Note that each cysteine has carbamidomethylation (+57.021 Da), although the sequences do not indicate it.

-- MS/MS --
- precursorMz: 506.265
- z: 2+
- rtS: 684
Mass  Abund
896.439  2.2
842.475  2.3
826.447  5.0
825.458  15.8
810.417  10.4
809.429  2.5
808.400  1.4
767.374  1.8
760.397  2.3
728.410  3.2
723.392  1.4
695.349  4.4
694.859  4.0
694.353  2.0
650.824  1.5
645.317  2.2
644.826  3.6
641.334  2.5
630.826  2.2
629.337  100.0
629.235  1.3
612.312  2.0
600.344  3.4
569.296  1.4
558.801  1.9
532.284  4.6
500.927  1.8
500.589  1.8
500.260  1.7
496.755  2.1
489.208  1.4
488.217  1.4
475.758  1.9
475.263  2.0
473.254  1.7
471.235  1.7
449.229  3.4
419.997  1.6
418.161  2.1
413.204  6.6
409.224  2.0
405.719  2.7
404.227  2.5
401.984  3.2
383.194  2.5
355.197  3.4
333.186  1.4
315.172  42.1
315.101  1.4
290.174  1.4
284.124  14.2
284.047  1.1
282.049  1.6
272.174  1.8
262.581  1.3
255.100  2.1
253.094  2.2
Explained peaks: {"333.186": "y3+", "404.227": "y4+", "475.263": "y5+", "532.284": "y6+", "629.337": "y7+", "315.172": "y7++", "728.410": "y8+", "825.458": "y9+", "284.124": "b3+", "383.194": "b4+", "612.312": "y7-NH3+", "355.197": "a4+"}
Best hit: GEPVPGAATGR
Confidence in the match: near certain
Modified residues: none; Intensity explained: 64%; Cleavages seen: 7 of 10; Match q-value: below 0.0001; Protein match: Polyketide synthase (MXAN_4528, Q1D3S7); Location: 547-557; Species: Myxococcus xanthus; Residues the ladder does not order: G1-E2, T9-R11

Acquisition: Source species: Myxococcus xanthus DK 1622. Conditions of this sample: strain: DK1622 background; material: cells. Enzyme: trypsin. Instrument: Orbitrap Exploris 480 (fragmentation by HCD).